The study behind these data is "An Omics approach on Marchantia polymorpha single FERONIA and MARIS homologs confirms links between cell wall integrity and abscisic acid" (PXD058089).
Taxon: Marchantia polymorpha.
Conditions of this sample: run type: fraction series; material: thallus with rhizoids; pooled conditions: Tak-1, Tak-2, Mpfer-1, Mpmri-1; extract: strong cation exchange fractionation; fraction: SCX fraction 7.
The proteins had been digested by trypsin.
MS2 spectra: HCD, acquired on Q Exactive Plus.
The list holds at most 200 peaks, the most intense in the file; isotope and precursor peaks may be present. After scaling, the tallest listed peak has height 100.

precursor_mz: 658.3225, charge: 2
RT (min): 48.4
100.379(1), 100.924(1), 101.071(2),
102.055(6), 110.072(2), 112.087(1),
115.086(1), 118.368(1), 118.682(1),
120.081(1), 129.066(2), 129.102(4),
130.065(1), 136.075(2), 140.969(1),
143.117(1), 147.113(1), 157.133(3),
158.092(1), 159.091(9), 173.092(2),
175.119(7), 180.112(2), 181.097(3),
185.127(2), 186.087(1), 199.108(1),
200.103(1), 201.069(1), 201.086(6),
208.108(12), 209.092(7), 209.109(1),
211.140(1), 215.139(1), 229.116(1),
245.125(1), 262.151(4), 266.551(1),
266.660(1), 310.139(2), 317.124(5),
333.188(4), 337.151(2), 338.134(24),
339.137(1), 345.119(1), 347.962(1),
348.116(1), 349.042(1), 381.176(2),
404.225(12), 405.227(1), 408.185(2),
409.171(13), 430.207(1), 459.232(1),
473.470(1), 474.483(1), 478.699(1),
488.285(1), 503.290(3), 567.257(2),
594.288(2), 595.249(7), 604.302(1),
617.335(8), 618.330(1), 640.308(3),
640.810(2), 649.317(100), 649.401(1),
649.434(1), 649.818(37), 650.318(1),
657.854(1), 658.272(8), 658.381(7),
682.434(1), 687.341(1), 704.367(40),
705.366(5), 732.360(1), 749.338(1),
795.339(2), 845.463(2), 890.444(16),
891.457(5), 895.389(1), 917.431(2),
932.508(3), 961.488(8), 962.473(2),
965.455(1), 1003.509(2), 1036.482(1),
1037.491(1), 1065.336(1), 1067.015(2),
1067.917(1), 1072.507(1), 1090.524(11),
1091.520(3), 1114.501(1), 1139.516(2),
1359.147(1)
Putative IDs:
- QPEAWSNVAASR [confident]
Chemical formula: C56H86N18O19 | Precursor mass error: -0.9 ppm | Matched intensity: 77% | Bonds covered: 11 of 11 | Order taken from the database: none
Identified fragments:
101.07 → a1
102.06 → immonium E
112.09 → immonium R-NH3
158.09 → y1-NH3
159.09 → immonium W
173.09 → int(EA-CO)
175.12 → y1
201.09 → int(EA)
208.11 → b2-H2O
209.09 → b2-NH3
209.11 → b2-H2O M+1
245.13 → y2-NH3
262.15 → y2
333.19 → y3
337.15 → b3-H2O
338.13 → b3-NH3
339.14 → b3-NH3 M+1
404.23 → y4
405.23 → y4 M+1
408.19 → b4-H2O
409.17 → b4-NH3
503.29 → y5
594.29 → y11++
595.25 → b5-NH3
617.34 → y6
649.32 → precursor-H2O++
649.82 → precursor-H2O++ M+1
650.32 → precursor-H2O++ M+2
687.34 → y7-NH3
704.37 → y7
705.37 → y7 M+1
795.34 → b7-H2O
890.44 → y8
895.39 → b8-NH3
961.49 → y9
965.46 → b9-H2O
1036.48 → b10-H2O
1037.49 → b10-H2O M+1
1072.51 → y10-H2O
1090.52 → y10
1091.52 → y10 M+1